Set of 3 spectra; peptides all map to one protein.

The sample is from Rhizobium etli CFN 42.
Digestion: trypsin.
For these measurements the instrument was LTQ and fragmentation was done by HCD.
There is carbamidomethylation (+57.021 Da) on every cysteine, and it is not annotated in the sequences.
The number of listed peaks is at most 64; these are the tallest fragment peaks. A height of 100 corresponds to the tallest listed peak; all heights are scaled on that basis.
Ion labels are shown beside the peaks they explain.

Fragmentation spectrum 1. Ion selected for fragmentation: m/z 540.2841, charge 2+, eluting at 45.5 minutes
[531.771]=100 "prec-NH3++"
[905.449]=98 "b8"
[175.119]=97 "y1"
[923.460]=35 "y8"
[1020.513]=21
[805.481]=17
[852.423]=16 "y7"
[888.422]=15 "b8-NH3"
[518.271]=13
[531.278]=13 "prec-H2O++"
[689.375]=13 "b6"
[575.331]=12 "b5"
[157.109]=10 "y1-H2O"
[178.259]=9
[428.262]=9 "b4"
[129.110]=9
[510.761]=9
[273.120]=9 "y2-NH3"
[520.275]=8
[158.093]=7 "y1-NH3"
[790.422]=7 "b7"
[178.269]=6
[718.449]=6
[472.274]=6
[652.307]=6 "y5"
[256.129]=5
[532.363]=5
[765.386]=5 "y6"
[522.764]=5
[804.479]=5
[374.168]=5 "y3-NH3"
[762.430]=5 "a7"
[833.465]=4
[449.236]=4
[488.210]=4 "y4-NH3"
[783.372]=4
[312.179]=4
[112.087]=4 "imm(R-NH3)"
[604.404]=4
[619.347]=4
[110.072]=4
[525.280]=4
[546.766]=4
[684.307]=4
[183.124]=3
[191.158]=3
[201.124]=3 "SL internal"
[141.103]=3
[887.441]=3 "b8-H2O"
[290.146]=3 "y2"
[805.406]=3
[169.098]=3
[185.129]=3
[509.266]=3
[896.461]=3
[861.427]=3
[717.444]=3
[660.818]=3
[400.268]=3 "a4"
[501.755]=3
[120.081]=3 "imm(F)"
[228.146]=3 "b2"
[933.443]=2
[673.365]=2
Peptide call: RASLFNTDR
ID confidence: 99%

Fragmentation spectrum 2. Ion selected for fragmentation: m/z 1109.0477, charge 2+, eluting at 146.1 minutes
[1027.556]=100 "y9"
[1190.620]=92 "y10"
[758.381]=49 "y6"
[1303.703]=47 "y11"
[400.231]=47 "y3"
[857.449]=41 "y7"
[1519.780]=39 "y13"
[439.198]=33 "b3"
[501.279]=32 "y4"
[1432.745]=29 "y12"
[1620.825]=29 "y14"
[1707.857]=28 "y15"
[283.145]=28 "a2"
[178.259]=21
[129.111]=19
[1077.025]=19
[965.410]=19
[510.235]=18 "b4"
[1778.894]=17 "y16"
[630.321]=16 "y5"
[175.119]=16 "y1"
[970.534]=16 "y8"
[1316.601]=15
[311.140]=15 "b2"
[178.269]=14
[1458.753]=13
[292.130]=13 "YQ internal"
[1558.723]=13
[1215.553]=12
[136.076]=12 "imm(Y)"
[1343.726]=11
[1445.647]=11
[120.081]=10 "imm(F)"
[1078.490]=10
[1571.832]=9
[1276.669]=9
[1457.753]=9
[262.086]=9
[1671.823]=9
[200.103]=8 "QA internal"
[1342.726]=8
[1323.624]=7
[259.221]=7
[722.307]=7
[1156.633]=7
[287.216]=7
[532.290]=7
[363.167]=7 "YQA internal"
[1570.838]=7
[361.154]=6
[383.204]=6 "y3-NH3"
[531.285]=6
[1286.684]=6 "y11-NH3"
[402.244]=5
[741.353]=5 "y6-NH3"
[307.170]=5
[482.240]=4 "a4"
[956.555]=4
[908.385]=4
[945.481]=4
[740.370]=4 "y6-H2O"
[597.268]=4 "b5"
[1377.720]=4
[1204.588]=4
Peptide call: FYQASTSELYGLVQETPQR
ID confidence: 99%

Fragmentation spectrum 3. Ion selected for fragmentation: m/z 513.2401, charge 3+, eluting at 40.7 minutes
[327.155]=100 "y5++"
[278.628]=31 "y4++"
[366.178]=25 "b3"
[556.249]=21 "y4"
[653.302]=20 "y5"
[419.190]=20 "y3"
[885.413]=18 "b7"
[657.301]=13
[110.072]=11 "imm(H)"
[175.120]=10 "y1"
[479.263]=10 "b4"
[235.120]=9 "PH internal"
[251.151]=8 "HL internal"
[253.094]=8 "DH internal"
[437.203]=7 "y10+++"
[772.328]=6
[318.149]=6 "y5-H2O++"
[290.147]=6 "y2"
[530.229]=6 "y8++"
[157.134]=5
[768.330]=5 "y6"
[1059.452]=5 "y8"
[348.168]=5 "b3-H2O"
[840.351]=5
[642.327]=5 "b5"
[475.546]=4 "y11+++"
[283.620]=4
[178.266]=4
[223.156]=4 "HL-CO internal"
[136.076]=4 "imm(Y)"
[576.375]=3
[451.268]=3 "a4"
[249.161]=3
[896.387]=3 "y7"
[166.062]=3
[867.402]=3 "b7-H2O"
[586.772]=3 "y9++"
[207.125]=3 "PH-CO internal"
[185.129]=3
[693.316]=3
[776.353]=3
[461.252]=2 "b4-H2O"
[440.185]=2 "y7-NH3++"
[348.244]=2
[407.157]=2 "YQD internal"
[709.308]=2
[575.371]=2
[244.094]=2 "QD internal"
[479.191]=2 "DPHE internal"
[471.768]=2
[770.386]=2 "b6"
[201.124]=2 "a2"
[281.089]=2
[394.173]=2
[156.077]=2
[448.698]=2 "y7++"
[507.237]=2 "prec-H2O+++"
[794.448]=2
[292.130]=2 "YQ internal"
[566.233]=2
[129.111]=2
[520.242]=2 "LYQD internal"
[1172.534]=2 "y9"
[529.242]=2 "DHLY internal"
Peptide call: IDHLYQDPHEDR
ID confidence: 99%

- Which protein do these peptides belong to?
  GDP-mannose 4,6-dehydratase (noeL1, Q2KC60).

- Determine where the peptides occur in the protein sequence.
  RASLFNTDR (34-42), IDHLYQDPHEDR (43-54), FYQASTSELYGLVQETPQR (127-145).

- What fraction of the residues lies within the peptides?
  40 of its 360 residues (11%).